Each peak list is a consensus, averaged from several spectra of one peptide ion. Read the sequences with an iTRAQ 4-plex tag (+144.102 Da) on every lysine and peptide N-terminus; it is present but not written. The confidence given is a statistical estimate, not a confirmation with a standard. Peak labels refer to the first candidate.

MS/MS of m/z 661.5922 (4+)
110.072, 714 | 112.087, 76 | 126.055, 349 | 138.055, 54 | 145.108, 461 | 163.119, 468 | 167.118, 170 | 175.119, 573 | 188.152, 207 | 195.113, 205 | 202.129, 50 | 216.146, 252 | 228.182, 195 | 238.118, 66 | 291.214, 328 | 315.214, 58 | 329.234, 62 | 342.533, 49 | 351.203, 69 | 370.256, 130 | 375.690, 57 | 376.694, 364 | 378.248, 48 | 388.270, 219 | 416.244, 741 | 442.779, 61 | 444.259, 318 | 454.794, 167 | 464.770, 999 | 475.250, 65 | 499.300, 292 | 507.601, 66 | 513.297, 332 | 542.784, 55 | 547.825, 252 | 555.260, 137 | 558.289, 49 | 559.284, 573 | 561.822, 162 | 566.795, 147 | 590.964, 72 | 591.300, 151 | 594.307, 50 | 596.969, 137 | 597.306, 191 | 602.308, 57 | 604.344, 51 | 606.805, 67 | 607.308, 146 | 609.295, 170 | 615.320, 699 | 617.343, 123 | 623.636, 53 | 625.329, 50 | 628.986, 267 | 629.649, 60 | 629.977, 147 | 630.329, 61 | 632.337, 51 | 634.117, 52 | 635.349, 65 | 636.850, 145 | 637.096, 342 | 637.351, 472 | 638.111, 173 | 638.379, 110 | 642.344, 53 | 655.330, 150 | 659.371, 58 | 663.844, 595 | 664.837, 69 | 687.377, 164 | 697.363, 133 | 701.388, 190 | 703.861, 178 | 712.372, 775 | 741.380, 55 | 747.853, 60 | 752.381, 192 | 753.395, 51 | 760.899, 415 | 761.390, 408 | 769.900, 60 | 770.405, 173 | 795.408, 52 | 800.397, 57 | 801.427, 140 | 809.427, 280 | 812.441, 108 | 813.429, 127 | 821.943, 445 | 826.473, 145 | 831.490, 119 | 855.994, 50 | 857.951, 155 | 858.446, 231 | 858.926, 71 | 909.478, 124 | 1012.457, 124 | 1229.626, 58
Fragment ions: 175.119 y1, 216.146 b1, 329.234 b2, 444.259 b3, 559.284 b4, 831.490 b5, 416.244 b5^2, 464.770 b6^2, 513.297 b7^2, 561.822 b8^2, 609.295 y5-H3PO4, 566.795 y10-H3PO4^2, 1229.626 y11-H3PO4, 615.320 y11-H3PO4^2, 663.844 y12-H3PO4^2, 712.372 y13-H3PO4^2, 760.899 y14-H3PO4^2, 809.427 y15-H3PO4^2, 857.951 y16-H3PO4^2, 188.152 a1, 637.096 p-H3PO4^4, 167.118 internal-PP-CO, 195.113 internal-PP, 351.203 internal-PPVG, 370.256 internal-KP, 110.072 Imm-H, 112.087 Imm-R-NH3, 145.108 whole tag, 637.351 p-H3PO4^4+i, 761.390 y14-H3PO4^2+i, 858.446 y16-H3PO4^2+i
Rank 1: ALDDKPPPPPPPVGNRPS[Phospho]MHR - 99%
Modifications: phosphorylation on S18; Chemical formula: C108[13C]6H184N33[15N]2O33PS; Bond coverage: 9 of 20; Source protein: WAS/WASL-interacting protein family member 1 (Wipf1, Q8K1I7); Species: Mus musculus; Order not shown by the fragments: P9-H20

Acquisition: The sample analysed here came from Mus musculus. The peptide ions were fragmented by HCD.